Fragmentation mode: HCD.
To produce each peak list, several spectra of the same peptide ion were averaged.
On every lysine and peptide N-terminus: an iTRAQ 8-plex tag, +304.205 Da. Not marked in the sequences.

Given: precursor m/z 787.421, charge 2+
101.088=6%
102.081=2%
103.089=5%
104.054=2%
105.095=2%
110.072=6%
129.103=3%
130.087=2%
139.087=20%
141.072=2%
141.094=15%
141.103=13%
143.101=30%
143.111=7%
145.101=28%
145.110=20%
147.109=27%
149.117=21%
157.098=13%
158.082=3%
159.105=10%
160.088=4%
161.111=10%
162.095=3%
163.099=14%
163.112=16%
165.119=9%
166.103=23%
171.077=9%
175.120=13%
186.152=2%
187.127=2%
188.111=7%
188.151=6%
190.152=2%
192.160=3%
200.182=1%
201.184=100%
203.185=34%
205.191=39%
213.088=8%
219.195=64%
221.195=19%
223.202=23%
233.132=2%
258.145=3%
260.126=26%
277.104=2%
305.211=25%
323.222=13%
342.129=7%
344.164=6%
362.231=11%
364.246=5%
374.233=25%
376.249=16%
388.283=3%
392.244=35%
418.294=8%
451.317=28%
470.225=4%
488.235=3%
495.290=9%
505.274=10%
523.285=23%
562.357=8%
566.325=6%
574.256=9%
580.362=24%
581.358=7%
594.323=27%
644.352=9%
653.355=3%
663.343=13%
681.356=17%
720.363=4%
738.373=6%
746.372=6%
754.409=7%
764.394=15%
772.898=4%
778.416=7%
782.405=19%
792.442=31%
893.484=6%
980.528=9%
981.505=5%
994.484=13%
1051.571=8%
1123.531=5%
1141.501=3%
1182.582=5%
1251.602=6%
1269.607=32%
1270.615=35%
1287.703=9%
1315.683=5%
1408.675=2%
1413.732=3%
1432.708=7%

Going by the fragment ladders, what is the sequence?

The neutral mass of the precursor (m/z 787.421, 2+) is 1572.827 Da.

Stepping through the y ions from the C-terminus, beginning from water plus a proton (19.018):
y1 451.317: +432.299 = K(+304.21)
y2 580.362: +129.045 = E
y4 792.442: +212.080 = a gap that could be D + P
y5 893.484: +101.042 = T
y6 980.528: +87.044 = S
y7 1051.571: +71.043 = A
MH+ exceeds the last y ion by 522.26, corresponding to a gap that could be A + M(+15.99), or M + S, after taking off the terminal +304.21

For the b series, read from the N-terminus and start from a proton (1.007):
b1 392.244: +391.237 = S with the terminal +304.21
b2 523.285: +131.041 = M
b3 594.323: +71.038 = A
b4 681.356: +87.033 = S
b5 782.405: +101.049 = T
b7 994.484: +212.079 = a gap that could be D + P
b8 1123.531: +129.047 = E
The last b ion falls 432.29 short of MH+ minus water, which corresponds to K(+304.21)

Combined: SMAST[gap 212.079]EK. These steps give only the mass of each gap.

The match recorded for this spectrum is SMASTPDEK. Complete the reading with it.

Gap 212.079 -> PD (212.080)
Whole peptide: calculated 1572.828 Da, measured 1572.827.

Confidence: very high
Assignments: 104.054 Imm-M; 260.126 internal AST; 305.211 tag ion; 342.129 internal PDE; 364.246 a1; 392.244 b1; 451.317 y1; 495.290 a2; 505.274 b2-H2O; 523.285 b2; 562.357 y2-H2O; 566.325 a3; 580.362 y2; 581.358 y2 M+1; 594.323 b3; 653.355 a4; 663.343 b4-H2O; 681.356 b4; 754.409 a5; 764.394 b5-H2O; 778.416 prec-H2O++; 782.405 b5; 792.442 y4; 893.484 y5; 980.528 y6; 994.484 b7; 1051.571 y7; 1123.531 b8; 1182.582 y8